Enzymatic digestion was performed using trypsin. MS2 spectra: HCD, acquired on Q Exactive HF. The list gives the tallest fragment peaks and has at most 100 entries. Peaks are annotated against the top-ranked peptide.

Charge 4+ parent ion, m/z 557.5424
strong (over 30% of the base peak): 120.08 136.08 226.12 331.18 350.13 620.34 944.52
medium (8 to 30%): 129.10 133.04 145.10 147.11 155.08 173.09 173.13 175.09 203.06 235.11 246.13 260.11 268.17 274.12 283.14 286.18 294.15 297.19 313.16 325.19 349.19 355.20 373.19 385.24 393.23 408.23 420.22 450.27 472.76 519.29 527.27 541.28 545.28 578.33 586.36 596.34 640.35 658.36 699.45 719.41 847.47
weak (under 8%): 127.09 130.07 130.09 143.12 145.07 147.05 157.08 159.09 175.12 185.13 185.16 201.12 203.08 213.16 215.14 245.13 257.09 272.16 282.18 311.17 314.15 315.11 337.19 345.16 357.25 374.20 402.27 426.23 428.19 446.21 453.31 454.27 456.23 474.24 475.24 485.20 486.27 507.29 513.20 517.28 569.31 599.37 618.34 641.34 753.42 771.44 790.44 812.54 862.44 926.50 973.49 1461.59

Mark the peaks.
147.11 y1, 349.19 y2, 420.22 y3, 519.29 y4, 620.34 y5, 719.41 y6, 790.44 y7, 847.47 y8, 944.52 y9, 472.76 y9++, 173.09 b2, 286.18 b3, 385.24 b4, 545.28 b5, 658.36 b6, 771.44 b7, 973.49 b9, 129.10 y1-H2O, 130.09 y1-NH3, 331.18 y2-H2O, 926.50 y9-H2O, 155.08 b2-H2O, 268.17 b3-H2O, 527.27 b5-H2O, 640.35 b6-H2O, 753.42 b7-H2O, 145.10 a2, 357.25 a4, 517.28 a5, 173.13 internal IS-CO, 185.16 internal LV-CO, 201.12 internal IS, 203.06 internal SD, 213.16 internal LV, 215.14 internal TL, 226.12 internal PGA, 246.13 internal C(cam)L-CO, 260.11 internal VC(cam), 272.16 internal AVT, 274.12 internal C(cam)L, 325.19 internal PGAV, 350.13 internal SDF, 373.19 internal LVC(cam), 426.23 internal PGAVT, 474.24 internal TLVC(cam), 486.27 internal LVC(cam)L, 120.08 Imm-F, 133.04 Imm-C(cam), 136.08 Imm-Y, 159.09 Imm-W

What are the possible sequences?
ATLVC(cam)LISDFYPGAVTVAW(ox)K, 90%

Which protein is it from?
Immunoglobulin lambda-1 light chain (P0DOX8), residues 134 to 153 (not unique: other genes encoding it, 4).

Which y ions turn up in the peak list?
y1, y2, y3, y4, y5, y6, y7, y8 and y9.